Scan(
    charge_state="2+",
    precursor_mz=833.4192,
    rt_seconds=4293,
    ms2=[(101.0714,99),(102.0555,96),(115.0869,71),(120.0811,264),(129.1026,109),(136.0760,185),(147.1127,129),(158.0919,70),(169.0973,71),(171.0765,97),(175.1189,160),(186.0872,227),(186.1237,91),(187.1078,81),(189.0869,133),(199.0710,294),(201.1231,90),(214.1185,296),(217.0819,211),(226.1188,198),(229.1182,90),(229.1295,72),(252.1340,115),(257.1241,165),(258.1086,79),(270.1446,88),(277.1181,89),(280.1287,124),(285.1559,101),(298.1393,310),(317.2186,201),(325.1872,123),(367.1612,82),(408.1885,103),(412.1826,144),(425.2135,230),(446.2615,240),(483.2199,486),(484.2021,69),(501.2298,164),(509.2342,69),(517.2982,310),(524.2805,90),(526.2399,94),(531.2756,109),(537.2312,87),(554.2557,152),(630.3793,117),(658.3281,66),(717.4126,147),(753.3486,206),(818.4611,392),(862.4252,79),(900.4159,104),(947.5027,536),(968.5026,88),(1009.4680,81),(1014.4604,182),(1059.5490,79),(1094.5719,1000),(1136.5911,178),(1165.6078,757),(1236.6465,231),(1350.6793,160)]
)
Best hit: ESVNAAFETSLAEGLK
How sure: confident, 99%
PTMs: none
Elemental formula: C72H116N18O27
Theoretical neutral mass: 1664.8257 Da
Precursor mass error: -1.1 ppm
Explained intensity: 71%
Bonds covered: 13 of 15
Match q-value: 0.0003
Precursor neutral mass: 1664.824 Da
Order not fixed by the main ion series: E1-S2, G14-L15
Peak assignments: a1 = 102.0555; imm. F = 120.0811; y1-H2O = 129.1026; y1 = 147.1127; NA-CO internal = 158.0919; SV-H2O internal = 169.0973; NA internal = 186.0872; VN-CO internal = 186.1237; SV internal = 187.1078; a2 = 189.0869; b2-H2O = 199.0710; SL internal = 201.1231; VN internal = 214.1185; b2 = 217.0819; NAA internal = 257.1241; AEG internal = 258.1086; FE internal = 277.1181; VNA internal = 285.1559; b3-H2O = 298.1393; y3 = 317.2186; b4-H2O = 412.1826; y4 = 446.2615; b5-H2O = 483.2199; b5-NH3 = 484.2021; b5 = 501.2298; y5 = 517.2982; b6-H2O = 554.2557; y6 = 630.3793; y7 = 717.4126; y8 = 818.4611; y9 = 947.5027; y10 = 1094.5719; y11 = 1165.6078; y12 = 1236.6465; y13 = 1350.6793

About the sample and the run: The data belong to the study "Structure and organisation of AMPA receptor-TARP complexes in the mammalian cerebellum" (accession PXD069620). Sample species: Sus scrofa domesticus. Recorded for this sample: material: cerebellar synaptosome AMPA receptor complexes; treatment: GluA4 nanobody (Nb74) pull-down. Proteins were digested with trypsin. Acquisition details: instrument Q Exactive Plus, fragmentation HCD.